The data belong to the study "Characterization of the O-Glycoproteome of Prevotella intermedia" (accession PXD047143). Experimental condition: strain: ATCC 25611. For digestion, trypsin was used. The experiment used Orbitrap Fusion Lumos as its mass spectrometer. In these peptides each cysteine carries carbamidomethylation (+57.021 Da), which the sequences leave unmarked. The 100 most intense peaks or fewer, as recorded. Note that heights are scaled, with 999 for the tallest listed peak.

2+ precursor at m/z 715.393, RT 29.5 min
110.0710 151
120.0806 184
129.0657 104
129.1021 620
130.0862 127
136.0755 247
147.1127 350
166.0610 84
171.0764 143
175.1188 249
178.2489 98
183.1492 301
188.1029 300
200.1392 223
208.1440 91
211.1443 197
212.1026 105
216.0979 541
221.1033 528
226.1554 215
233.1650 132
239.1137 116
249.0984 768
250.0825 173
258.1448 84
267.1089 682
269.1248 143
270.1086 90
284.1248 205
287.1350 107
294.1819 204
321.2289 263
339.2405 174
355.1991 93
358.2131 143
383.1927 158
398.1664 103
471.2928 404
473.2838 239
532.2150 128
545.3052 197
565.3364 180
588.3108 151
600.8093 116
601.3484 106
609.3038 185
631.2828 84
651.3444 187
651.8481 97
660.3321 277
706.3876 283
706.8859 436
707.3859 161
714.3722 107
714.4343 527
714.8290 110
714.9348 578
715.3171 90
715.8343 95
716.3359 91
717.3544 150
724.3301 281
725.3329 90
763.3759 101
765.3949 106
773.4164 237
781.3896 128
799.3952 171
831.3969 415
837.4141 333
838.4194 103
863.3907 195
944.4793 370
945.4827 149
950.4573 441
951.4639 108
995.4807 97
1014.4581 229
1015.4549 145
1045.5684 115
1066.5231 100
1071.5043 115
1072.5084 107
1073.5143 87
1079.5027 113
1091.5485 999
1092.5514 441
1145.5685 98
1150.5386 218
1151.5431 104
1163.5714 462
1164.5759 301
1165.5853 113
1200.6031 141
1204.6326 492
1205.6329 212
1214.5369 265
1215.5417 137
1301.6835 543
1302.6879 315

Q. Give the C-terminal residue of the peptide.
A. R, arginine.

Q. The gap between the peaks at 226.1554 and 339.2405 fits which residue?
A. The difference is 113.0851, which corresponds to leucine or isoleucine (L/I), residue mass 113.0841.

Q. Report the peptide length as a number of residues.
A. 12 residues.

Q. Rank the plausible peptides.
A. KPIFINEDNIAR 99%

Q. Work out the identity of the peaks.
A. 120.08 imm(F), 175.12 y1, 208.14 b2-H2O, 226.16 b2, 321.23 b3-H2O, 339.24 b3, 358.21 internal-PIF, 473.28 y4, 588.31 y5, 651.34 y11²⁺, 651.85 y11²⁺ 13C, 706.39 precursor-H2O²⁺, 706.89 precursor-NH3²⁺, 707.39 precursor-NH3²⁺ 13C, 717.35 y6, 831.40 y7, 944.48 y8, 945.48 y8 13C, 1091.55 y9, 1092.55 y9 13C, 1204.63 y10, 1205.63 y10 13C, 1301.68 y11, 1302.69 y11 13C